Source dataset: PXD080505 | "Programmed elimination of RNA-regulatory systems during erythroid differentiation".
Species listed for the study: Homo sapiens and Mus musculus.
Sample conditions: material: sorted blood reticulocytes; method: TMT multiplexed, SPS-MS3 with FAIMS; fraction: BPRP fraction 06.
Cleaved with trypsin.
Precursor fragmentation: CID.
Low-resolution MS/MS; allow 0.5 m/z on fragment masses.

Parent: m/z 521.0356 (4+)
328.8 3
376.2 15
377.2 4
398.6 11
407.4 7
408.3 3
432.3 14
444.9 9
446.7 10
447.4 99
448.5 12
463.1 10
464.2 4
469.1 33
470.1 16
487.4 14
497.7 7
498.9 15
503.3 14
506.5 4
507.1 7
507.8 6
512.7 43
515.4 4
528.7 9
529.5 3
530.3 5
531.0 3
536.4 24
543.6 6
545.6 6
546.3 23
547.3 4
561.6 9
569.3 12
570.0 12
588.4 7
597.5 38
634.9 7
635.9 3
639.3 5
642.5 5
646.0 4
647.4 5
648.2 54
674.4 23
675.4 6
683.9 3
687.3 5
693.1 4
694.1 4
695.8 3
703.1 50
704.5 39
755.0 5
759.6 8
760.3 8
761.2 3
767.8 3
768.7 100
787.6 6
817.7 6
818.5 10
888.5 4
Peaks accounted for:
m/z 376.2: y_1 +K(tmt)
m/z 447.4: y_2 +A
m/z 546.3: y_3 +V
m/z 528.7: y_7(2+)
m/z 597.5: y_8(2+) +H
m/z 398.6: y_8(3+)
m/z 648.2: y_9(2+) +T
m/z 432.3: y_9(3+)
m/z 704.5: y_10(2+) +L
m/z 674.4: b_4
m/z 787.6: b_5 +L
m/z 888.5: b_6 +T
m/z 444.9: b_6(2+)
m/z 646.0: b_9(2+) +HNE(na)
m/z 703.1: b_10(2+) +N
m/z 768.7: b_11(2+) +M
m/z 448.5: y_2 isotope
m/z 547.3: y_3 isotope
m/z 675.4: b_4 isotope
Peptide call: (tmt)-FPSLLTHNENMVAK(tmt) with a sodium ion in place of a proton (+21.982 Da); the site is not settled
Certainty: high
Neutral mass: 2080.113 Da